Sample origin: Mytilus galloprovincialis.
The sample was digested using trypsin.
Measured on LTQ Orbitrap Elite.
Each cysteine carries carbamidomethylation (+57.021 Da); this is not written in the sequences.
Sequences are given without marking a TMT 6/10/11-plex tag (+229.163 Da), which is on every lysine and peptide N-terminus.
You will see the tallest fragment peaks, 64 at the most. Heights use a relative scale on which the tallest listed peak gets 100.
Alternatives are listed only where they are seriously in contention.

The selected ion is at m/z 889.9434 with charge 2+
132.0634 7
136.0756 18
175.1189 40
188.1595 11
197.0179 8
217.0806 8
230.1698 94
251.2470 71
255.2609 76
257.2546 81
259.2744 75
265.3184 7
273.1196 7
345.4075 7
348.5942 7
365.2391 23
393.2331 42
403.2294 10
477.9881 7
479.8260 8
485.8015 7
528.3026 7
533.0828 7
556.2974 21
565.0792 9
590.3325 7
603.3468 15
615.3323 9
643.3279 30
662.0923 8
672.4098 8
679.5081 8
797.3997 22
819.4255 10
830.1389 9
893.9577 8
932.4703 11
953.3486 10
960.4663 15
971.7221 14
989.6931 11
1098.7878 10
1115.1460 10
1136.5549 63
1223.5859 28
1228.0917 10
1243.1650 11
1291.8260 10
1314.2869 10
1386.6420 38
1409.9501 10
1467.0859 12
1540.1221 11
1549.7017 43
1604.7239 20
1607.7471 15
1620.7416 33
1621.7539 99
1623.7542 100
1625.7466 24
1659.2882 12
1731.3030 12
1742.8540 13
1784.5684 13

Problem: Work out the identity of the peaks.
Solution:
175.1189 y1
403.2294 y3
603.3468 y5
819.4255 y7
1136.5549 y10
1223.5859 y11
1386.6420 y12
393.2331 b1
556.2974 b2
643.3279 b3
797.3997 b5
960.4663 b6
273.1196 y2-NH3
365.2391 a1
528.3026 a2
615.3323 a3
932.4703 a6
136.0756 imm Y
230.1698 intact tag

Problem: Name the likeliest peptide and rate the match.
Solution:
1. YYSPGYSESLLDR (99%)

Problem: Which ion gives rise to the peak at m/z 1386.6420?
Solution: What appears at m/z 1386.6420 is y12, namely the last 12 residues (YSPGYSESLLDR), charge 1+.